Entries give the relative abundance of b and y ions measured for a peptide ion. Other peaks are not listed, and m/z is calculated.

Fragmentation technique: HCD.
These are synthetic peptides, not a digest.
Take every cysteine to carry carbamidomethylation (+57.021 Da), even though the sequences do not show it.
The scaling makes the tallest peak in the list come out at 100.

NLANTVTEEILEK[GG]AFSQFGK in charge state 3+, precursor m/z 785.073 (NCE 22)
204.1343 2 y2
228.1343 22 b2
299.1714 9 b3
351.2027 3 y3
413.2143 2 b4
479.2613 1 y4
513.7720 1 y8 2+
514.2620 2 b5
566.2933 4 y5
578.2933 2 y9 2+
613.3304 2 b6
634.8353 1 y10 2+
713.3617 4 y6
714.3781 1 b7
755.8986 1 y12 2+
785.4096 100 b13 2+
820.4199 2 y13 2+
870.9438 8 y14 2+
920.4780 6 y15 2+
971.0018 9 y16 2+
1026.5367 3 y8
1028.0233 23 y17 2+
1063.5419 46 y18 2+
1155.5793 2 y9
1268.6633 2 y10

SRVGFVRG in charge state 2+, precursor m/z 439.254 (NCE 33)
232.1404 5 y2
244.1404 17 b2
274.1530 1 b5 2+
331.2088 7 y3
343.2088 4 b3
395.7378 9 y7 2+
400.2303 7 b4
401.7378 23 b7 2+
478.2773 13 y4
535.2987 85 y5
547.2987 57 b5
634.3671 100 y6
646.3671 31 b6

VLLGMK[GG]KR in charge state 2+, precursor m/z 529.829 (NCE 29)
175.1190 17 y1
213.1598 57 b2
303.2139 4 y2
326.2438 4 b3
367.2105 20 y5 2+
383.2653 3 b4
423.7525 98 y6 2+
480.2946 64 y7 2+
545.3518 10 y3
676.3923 11 y4
733.4138 84 y5
756.4437 4 b6
846.4978 100 y6
959.5819 7 y7

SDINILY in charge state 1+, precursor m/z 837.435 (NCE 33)
182.0812 2 y1
203.0663 11 b2
295.1652 6 y2
316.1503 43 b3
430.1932 100 b4
543.2773 51 b5
656.3614 3 b6

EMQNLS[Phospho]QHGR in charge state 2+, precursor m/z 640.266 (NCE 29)
175.1190 35 y1
232.1404 100 y2
261.0904 49 b2
369.1993 86 y3
389.1489 35 b3
497.2579 60 y4
575.7448 37 y9 2+
664.2563 84 y5
891.3832 45 y7

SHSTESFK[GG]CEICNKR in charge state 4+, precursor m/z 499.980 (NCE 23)
225.0982 45 b2
289.1474 5 y4 2+
312.1302 4 b3
315.1299 5 b6 2+
345.6894 23 y5 2+
407.8658 22 y8 3+
410.2107 8 y6 2+
413.1779 9 b4
417.2568 5 y3
456.8885 36 y9 3+
485.8992 59 y10 3+
490.2260 100 y7 2+
509.7331 24 b8 2+
542.2205 33 b5
577.2875 17 y4
591.6067 59 y13 3+
611.2950 79 y8 2+
629.2526 25 b6
654.2697 10 b10 2+
684.8292 37 y9 2+
728.3452 34 y10 2+
776.3210 12 b7
792.8665 13 y11 2+

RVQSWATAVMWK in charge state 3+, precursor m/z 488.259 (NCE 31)
147.1128 29 y1
192.6213 5 b3 2+
236.1373 1 b4 2+
256.1768 13 b2
282.1541 2 y4 2+
317.6727 2 y5 2+
329.1770 17 b5 2+
333.1921 65 y2
364.6956 4 b6 2+
368.1965 4 y6 2+
384.2354 47 b3
415.2194 6 b7 2+
450.7379 4 b8 2+
464.2326 53 y3
471.2674 100 b4
563.3010 54 y4
634.3381 46 y5
657.3467 64 b5
658.8320 3 b11 2+
728.3839 44 b6
735.3858 61 y6
806.4229 64 y7
829.4315 7 b7
900.4686 8 b8

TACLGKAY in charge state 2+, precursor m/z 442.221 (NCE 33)
173.0921 69 b2
182.0812 100 y1
253.1183 16 y2
333.1227 22 b3
356.1783 18 y6 2+
381.2133 24 y3
438.2347 92 y4
551.3188 41 y5
702.3604 6 b7
711.3494 47 y6
782.3865 6 y7

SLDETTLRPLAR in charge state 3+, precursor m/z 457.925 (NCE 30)
175.1190 4 y1
201.1234 6 b2
316.1503 1 b3
413.7665 2 y7 2+
456.2929 4 y4
464.2903 9 y8 2+
528.8116 20 y9 2+
586.3251 100 y10 2+
642.8671 5 y11 2+